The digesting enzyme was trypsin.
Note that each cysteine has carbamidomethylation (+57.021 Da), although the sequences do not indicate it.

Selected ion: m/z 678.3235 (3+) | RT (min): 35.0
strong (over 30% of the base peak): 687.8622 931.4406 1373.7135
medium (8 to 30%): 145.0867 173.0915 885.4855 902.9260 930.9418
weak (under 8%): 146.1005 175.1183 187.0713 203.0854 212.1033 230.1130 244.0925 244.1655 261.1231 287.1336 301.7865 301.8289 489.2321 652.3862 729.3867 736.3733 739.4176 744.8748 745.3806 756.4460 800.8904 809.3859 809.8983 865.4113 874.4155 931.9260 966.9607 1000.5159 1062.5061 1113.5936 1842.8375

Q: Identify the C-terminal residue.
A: Arginine (R)

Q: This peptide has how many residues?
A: 18 residues long.

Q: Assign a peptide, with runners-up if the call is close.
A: TAGGEEDPYLDESPQLRR
Probability correct: 99%
Could also be: nothing close

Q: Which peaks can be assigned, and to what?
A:
b2	173.09
y1	175.12
GE internal	187.07
b3-H2O	212.10
b3	230.11
GGE internal	244.09
PY internal	261.12
b4	287.13
DPYL internal	489.23
y5-NH3	652.39
y6-NH3	739.42
y12++	744.87
y6	756.45
y13-NH3++	800.89
y13++	809.39
y14-NH3++	865.41
y7	885.49
y16++	930.94
y8	1000.52
y9	1113.59
y11	1373.71
y16-H2O	1842.84

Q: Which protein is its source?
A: Myosin type II heavy chain (SMACR_01243, A0A8S8ZIF4), residues 1716 to 1733.

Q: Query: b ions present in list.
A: b2, b3 and b4.

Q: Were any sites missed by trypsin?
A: 1 missed: after R17.

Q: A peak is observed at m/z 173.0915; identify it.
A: At m/z 173.0915 the ion is b2, which denotes the first 2 residues (TA), charge 1+.